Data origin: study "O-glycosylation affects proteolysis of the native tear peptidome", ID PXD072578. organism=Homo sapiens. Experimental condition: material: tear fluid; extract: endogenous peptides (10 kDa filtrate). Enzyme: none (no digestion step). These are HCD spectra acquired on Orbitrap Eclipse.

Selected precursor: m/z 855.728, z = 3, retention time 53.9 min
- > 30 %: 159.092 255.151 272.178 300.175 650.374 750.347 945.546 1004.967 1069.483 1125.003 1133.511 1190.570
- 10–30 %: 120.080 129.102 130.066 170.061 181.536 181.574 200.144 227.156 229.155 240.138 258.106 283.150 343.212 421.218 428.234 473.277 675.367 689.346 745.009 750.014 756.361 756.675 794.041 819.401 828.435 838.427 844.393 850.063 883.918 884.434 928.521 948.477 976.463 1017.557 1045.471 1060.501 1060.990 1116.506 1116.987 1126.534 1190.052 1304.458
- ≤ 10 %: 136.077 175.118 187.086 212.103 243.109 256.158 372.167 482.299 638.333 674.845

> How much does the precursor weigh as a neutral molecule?
Taking the proton mass 1.00728 off the m/z and then multiplying by 3 gives 2564.162 Da.

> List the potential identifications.
WLQEGGQEC[Carbamidomethyl]EC[Carbamidomethyl]KDWFLRAPR 0.99

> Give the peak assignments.
175.118 y1 | 343.212 y3 | 945.546 y7 | 473.277 y7^2+ | 674.845 y10^2+ | 819.401 y12^2+ | 883.918 y13^2+ | 976.463 y15^2+ | 1004.967 y16^2+ | 1069.483 y17^2+ | 1133.511 y18^2+ | 1190.052 y19^2+ | 300.175 b2 | 428.234 b3 | 255.151 y2-NH3 | 928.521 y7-NH3 | 1060.501 y17-H2O^2+ | 1060.990 y17-NH3^2+ | 1125.003 y18-NH3^2+ | 272.178 a2 | 850.063 p-NH3^3+ | 243.109 internal-GGQ | 120.080 F immonium | 159.092 W immonium